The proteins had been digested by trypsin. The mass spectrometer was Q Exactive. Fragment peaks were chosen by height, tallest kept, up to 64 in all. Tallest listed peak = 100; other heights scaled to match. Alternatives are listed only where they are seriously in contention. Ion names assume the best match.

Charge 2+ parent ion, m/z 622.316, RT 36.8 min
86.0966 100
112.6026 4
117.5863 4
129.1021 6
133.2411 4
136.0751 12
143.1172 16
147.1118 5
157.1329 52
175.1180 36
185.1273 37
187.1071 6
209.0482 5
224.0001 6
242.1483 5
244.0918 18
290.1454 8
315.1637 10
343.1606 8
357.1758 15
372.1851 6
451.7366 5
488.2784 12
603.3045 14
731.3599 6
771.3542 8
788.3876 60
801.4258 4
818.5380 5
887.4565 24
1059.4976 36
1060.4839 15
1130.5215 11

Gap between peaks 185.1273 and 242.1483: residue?
gap=57.0210; residue=glycine (G); residue mass=57.0215

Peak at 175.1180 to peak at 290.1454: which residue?
With a residue mass of 115.0269, aspartate (D) matches the gap of 115.0274.

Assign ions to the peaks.
86.0966 is imm(L/I), 788.3876 is y7, 157.1329 is a2, 185.1273 is b2, 175.1180 is y1, 1059.4976 is y10, 887.4565 is y8, 244.0918 is internal QD, 357.1758 is b4, 603.3045 is y5, 488.2784 is y4, 1130.5215 is y11, 771.3542 is y7-NH3, 290.1454 is y2, 343.1606 is internal QDV, 372.1851 is y3-NH3, 731.3599 is y6, 242.1483 is b3

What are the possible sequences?
IAGDVGQDVVDR, very strong, 99%

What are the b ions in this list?
b2, b3 and b4.

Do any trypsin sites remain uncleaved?
It has none.